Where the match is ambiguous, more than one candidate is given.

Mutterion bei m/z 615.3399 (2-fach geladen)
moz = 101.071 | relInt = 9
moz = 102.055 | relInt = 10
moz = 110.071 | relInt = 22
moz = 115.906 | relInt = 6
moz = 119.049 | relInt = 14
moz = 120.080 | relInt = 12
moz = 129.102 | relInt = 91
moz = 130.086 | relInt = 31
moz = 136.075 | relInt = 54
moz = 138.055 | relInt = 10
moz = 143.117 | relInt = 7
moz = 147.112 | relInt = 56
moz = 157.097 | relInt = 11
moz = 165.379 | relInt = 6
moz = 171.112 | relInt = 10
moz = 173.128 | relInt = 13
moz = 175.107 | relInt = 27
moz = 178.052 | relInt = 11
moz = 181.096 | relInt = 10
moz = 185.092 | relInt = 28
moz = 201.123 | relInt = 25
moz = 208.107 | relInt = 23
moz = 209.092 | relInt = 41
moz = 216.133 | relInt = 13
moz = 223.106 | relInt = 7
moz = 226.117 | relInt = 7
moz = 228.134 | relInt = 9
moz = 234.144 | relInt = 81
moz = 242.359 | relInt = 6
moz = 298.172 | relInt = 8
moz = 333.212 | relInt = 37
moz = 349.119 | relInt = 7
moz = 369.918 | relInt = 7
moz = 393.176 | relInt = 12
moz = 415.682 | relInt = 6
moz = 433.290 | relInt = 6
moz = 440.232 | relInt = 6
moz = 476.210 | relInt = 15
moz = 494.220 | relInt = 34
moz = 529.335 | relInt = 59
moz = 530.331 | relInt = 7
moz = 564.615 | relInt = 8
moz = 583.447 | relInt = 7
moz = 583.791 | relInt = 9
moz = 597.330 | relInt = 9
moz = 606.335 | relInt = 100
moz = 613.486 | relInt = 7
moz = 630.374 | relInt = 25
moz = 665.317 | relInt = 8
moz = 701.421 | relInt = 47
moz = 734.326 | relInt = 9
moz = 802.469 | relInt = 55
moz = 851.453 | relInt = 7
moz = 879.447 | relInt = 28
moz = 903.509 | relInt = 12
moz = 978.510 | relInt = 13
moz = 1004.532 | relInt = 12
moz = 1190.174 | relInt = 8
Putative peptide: QPTTTATPVVSK
Conf.: very strong, 99%
Could also be: none
Modified residues: none
Molecular formula: C53H92N14O19
Calculated monoisotopic mass: 1228.6663 Da
Precursor error: -0.9 ppm
Explained intensity: 60%
Bond coverage: 9 of 11
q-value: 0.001
Protein's organism: Dictyostelium discoideum
Order not shown by the fragments: Q1-P2, P8-V9
Peak annotations: a1 (101.071), y1-H2O (129.102), y1-NH3 (130.086), y1 (147.112), b2-H2O (208.107), b2-NH3 (209.092), y2-H2O (216.133), b2 (226.117), y2 (234.144), int TPV (298.172), y3 (333.212), y5 (529.335), parent-H2O^2 (606.335), y6 (630.374), y7 (701.421), y8 (802.469), b9-H2O (879.447), y9 (903.509), b10-H2O (978.510)

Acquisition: The study covers Dictyostelium discoideum and Salmonella enterica subsp. enterica serovar Typhimurium str. 14028S. Cleaved with trypsin. The instrument in this experiment was Q Exactive; ions were fragmented by HCD.